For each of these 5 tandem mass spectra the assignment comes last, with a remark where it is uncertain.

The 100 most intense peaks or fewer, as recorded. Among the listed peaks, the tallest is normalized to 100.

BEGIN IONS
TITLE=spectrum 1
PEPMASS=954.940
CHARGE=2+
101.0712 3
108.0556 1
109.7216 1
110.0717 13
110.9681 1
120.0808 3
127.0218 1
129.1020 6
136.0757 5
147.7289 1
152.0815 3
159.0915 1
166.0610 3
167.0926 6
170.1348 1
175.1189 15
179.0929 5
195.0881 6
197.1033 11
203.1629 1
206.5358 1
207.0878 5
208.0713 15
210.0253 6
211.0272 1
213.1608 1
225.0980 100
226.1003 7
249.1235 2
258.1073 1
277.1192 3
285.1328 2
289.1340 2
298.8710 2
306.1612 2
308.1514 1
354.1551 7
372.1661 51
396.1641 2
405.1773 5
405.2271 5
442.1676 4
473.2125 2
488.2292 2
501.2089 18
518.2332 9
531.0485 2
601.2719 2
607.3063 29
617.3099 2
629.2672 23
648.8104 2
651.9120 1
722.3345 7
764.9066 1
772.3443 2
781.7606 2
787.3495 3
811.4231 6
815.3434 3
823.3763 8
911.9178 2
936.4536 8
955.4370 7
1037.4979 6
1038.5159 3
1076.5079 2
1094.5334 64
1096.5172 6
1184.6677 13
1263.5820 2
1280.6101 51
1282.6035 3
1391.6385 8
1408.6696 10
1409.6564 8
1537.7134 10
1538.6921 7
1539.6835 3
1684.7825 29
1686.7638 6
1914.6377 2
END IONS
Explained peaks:
y1 +R 175.1189
y2 +M 306.1612
y3 +V 405.2271
y5 +CV 607.3063
y6 +D 722.3345
y7 +T 823.3763
y10 +GTL 1094.5334
y11 +W 1280.6101
y12 +Q 1408.6696
y13 +E 1537.7134
y14 +F 1684.7825
b2 +SH 225.0980
b3 +F 372.1661
b4 +E 501.2089
b5 +Q 629.2672
b6 +W 815.3434
y2-NH3 289.1340
y11-NH3 1263.5820
y12-NH3 1391.6385
b2-H2O 207.0878
b3-H2O 354.1551
a2 197.1033
a4 473.2125
a5 601.2719
a6 787.3495
int FE-CO 249.1235
int EQ 258.1073
int FE 277.1192
int HF 285.1328
int FEQ 405.1773
imm Q 101.0712
imm H 110.0717
imm F 120.0808
imm W 159.0915
b2 13C 226.1003
Match: SHFEQWGTLTDCVVMR (99%)
Modified residues: none
Bond coverage: 11 of 15
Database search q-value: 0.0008

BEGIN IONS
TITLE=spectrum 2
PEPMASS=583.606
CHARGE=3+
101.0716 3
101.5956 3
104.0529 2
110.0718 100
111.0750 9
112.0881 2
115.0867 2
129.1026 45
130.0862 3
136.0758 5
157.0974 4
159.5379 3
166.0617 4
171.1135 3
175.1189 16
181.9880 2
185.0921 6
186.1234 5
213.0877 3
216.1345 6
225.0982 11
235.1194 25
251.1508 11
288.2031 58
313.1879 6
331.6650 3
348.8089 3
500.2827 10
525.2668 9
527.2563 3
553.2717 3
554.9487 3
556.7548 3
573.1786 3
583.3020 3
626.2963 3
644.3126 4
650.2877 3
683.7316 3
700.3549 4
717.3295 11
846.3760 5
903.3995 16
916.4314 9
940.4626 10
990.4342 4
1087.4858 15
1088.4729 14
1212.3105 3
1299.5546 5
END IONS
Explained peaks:
y1 +R 175.1189
y2 +L 288.2031
y4 +PD 500.2827
y6 +CN 717.3295
y7 +E 846.3760
y8 +G 903.3995
y9 +S 990.4342
y10 +P 1087.4858
y12 +PD 1299.5546
y12++ 650.2877
b2 +HP 235.1194
b6++ 331.6650
b6-H2O 644.3126
int PS-CO 157.0974
int PS 185.0921
int PD 213.0877
int SK 216.1345
int PSK 313.1879
int PSKPD 525.2668
imm H 110.0718
imm R-NH3 112.0881
imm H 13C 111.0750
Match: HPSKPDPSGECNPDLR (99%)
Modified residues: none
Bond coverage: 10 of 15
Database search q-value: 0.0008
Protein match: Histone-binding protein RBBP4 (RBBP4, Q09028)

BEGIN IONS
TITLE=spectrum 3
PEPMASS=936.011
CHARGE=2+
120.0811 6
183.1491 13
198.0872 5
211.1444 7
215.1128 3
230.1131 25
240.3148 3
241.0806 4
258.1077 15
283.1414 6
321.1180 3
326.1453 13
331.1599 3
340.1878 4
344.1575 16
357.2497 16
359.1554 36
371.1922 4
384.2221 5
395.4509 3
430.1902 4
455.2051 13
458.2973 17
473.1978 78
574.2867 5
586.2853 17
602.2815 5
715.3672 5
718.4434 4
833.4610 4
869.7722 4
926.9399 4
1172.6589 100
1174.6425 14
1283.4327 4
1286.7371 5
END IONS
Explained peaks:
y3 +PLK 357.2497
y4 +T 458.2973
y6 +FI 718.4434
y7 +D 833.4610
y10 +PIE 1172.6589
b3 +[+43.0058]-ATQ 344.1575
b4 +E 473.1978
b5 +L 586.2853
b2-H2O 198.0872
b3-H2O 326.1453
int IP-CO 183.1491
int IP 211.1444
int TQ 230.1131
int QE 258.1077
int PIE 340.1878
int TQE 359.1554
int QEL 371.1922
int PIEDF 602.2815
int PIEDFI 715.3672
imm F 120.0811
Match: [+43.0058]-ATQELIPIEDFITPLK (90%)
Modified residues: carbamylation on the N-terminus
Bond coverage: 8 of 15
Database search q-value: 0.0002
Protein match: Large ribosomal subunit protein mL40 (MRPL40, Q9NQ50)

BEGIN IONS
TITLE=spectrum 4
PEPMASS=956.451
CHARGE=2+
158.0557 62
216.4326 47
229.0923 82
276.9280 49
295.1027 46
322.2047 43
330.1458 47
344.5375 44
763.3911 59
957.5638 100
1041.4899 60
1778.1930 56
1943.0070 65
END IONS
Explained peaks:
y7 763.3911
b1 +[+43.0058]-N 158.0557
b2 +A 229.0923
b3 +T 330.1458
Match: [+43.0058]-NATNVEQAFMTMAAEIK (35%)

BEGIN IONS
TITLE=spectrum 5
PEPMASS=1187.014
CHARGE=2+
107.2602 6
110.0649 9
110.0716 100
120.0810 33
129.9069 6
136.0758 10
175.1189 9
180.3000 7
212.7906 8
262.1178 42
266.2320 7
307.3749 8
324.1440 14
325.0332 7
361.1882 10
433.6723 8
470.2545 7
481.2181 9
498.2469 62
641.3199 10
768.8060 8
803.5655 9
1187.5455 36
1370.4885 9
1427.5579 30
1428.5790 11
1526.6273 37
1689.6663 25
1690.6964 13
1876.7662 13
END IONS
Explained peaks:
y1 +R 175.1189
y13 1427.5579
y14 +V 1526.6273
b2 +[+43.0058]-AF 262.1178
b3 +V 361.1882
b4 +H 498.2469
int HW 324.1440
imm H 110.0716
imm F 120.0810
imm Y 136.0758
Match: [+43.0058]-AFVHWYVGEGMEEGEFSEAR (35%)

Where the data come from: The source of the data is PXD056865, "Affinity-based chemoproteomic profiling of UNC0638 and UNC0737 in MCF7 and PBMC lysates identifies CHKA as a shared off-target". Sample from Homo sapiens. Protease: trypsin. Instrument of acquisition: Q Exactive. Peaks come from MaxQuant's processed lists, in which most multiply charged fragments are given as 1+.